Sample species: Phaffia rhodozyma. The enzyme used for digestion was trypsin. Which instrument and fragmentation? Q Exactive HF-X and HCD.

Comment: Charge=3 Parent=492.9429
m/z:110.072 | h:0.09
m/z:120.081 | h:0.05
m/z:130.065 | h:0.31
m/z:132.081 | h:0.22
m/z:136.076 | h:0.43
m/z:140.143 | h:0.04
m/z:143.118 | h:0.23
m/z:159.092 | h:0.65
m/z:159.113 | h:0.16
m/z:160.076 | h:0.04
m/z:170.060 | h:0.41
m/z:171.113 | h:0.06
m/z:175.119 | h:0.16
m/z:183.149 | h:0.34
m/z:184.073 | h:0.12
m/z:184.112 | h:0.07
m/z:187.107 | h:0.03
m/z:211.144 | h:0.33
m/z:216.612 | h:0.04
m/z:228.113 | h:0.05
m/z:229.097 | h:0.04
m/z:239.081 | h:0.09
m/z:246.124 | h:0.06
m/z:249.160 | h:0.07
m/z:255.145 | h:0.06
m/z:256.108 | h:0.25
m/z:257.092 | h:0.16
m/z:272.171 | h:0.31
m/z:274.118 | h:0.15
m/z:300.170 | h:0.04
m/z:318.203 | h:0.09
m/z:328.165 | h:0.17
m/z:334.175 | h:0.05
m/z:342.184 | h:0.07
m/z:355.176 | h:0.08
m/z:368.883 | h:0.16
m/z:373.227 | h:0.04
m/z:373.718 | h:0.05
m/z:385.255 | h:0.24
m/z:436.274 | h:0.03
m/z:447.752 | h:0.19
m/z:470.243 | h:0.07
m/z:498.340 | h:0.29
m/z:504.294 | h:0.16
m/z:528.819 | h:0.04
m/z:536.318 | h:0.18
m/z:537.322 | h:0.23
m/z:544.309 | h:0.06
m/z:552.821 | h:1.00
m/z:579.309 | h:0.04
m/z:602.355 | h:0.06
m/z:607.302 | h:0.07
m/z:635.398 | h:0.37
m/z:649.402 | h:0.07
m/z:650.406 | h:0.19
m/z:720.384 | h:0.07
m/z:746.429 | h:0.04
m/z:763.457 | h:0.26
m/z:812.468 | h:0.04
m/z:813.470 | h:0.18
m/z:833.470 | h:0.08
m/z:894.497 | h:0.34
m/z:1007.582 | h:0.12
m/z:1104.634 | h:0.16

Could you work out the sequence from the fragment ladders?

For the precursor at m/z 492.9429 in charge state 3+, the neutral mass is 1475.807 Da.

y series read C-terminus first; origin at water plus a proton (19.018):
y1 175.119: +156.101 = R
y2 272.171: +97.052 = P
y3 385.255: +113.084 = L/I
y4 498.340: +113.085 = L/I
y5 635.398: +137.058 = H
y6 763.457: +128.059 = Q
y7 894.497: +131.040 = M
y8 1007.582: +113.085 = L/I
y9 1104.634: +97.052 = P
The last y ion falls 372.18 short of MH+, which corresponds to a gap (residues unknown)

b ladder, read from the N-terminal end, beginning with a proton (1.007):
b2 274.118: +273.111 = a gap that may be C(+57.02) + L/I, or S + W (this step gives no order)
b4 470.243: +196.125 = a gap that may be P + V (this step gives no order)

Joining the ladders at b 274.118 and y 1104.634: 99.07 = V

What the steps support is (273.111 Da)VPLMQHLLPR; they leave the rest open. L = Leu or Ile.

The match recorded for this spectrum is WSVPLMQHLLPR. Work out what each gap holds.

- WS: calculated 273.111, observed 273.111
Total: 1475.807 Da calculated, 1475.807 Da from the precursor.

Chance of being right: 0.99
Marked peaks:
- 552.821: y9^2+
- 159.092: immonium W
- 635.398: y5
- 894.497: y7
- 183.149: internal-PL-CO
- 211.144: internal-PL
- 272.171: y2
- 498.340: y4
- 763.457: y6
- 256.108: b2-H2O
- 385.255: y3
- 447.752: y7^2+
- 1104.634: y9
- 368.883: y9^3+
- 504.294: y8^2+
- 175.119: y1
- 159.113: internal-SV-CO
- 274.118: b2
- 1007.582: y8
- 110.072: immonium H
- 318.203: y5^2+
- 355.176: b3-H2O
- 470.243: b4
- 607.302: internal-PLMQH
- 720.384: internal-PLMQHL
- 342.184: internal-PLM
- 255.145: y2-NH3
- 246.124: a2
- 544.309: y9-NH3^2+
- 602.355: y10^2+
- 373.718: y6-NH3^2+
- 746.429: y6-NH3
- 187.107: internal-SV
Apparently also in the isolation window: GLYLTFLR, 2+, precursor 491.79. Ions: b2 171.113, b3 334.175, y4 536.318, y5 649.402, y6 812.468